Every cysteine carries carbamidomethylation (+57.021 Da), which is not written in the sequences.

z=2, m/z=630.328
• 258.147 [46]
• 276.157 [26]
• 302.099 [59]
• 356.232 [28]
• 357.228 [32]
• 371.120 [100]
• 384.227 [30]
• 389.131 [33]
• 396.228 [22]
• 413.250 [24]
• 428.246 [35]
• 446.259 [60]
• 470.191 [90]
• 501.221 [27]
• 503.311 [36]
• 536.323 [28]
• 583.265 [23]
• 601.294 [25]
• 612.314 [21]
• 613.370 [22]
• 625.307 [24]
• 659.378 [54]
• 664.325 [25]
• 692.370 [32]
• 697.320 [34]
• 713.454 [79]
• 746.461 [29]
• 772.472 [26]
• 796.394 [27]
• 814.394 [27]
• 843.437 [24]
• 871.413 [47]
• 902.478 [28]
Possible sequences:
1) DEGSVLGGVGLGSL (strong, 90%)
Mods: none
Matched intensity: 56%
Protein match: TIGR00266 family protein (MXAN_0412, Q1DF90)
Protein positions: 248-261
Protein's organism: Myxococcus xanthus
Specificity: one end was not made by the enzyme
Order not shown by the fragments: D1-G3, V5-L6, G7-V9, G12-L14
What each peak is:
258.147  y_3-18
276.157  y_3
302.099  b_3
371.120  b_4-18
389.131  b_4
428.246  y_5-18
446.259  y_5
470.191  b_5-18
583.265  b_6-18
601.294  b_6
659.378  y_8
697.320  b_8-18
796.394  b_9-18
814.394  b_9
871.413  b_10

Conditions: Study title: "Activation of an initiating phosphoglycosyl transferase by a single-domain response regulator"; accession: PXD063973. organism=Myxococcus xanthus DK 1622. Conditions of this sample: strain: DK1622 background; material: cells. Protease used: trypsin. Acquisition details: instrument Orbitrap Exploris 480, fragmentation HCD.